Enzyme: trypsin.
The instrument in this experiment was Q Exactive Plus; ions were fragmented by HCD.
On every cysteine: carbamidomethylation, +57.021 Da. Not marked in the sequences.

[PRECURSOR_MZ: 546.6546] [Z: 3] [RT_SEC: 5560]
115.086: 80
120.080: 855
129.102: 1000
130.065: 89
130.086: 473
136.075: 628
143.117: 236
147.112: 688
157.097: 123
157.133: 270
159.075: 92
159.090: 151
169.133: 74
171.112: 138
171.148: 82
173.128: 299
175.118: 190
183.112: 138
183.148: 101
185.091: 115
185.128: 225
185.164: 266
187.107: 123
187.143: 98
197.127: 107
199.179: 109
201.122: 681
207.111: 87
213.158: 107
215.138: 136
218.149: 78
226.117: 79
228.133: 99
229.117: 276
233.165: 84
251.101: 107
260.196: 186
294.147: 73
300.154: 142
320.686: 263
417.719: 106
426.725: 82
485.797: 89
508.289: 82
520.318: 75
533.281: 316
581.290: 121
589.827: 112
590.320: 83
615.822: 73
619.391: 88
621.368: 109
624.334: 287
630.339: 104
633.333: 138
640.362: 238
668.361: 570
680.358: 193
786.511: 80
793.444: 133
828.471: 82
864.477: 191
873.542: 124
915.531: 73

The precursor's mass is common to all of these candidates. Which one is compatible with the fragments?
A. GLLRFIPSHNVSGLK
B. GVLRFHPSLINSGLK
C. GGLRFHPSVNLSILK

Chosen: C (GGLRFHPSVNLSILK). Matched b and y fragment ions: 3 for A, 3 for B and 12 for C.

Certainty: 0.99
Identified fragments: 120.080 [imm F]; 129.102 [y1-H2O]; 130.086 [y1-NH3]; 147.112 [y1]; 187.143 [y3^2]; 228.133 [b3]; 260.196 [y2]; 417.719 [b8-H2O^2]; 426.725 [b8^2]; 485.797 [y9^2]; 533.281 [b10^2]; 589.827 [b11^2]; 624.334 [b12-H2O^2]; 633.333 [b12^2]; 640.362 [a6]; 668.361 [b6]; 786.511 [y7]; 873.542 [y8]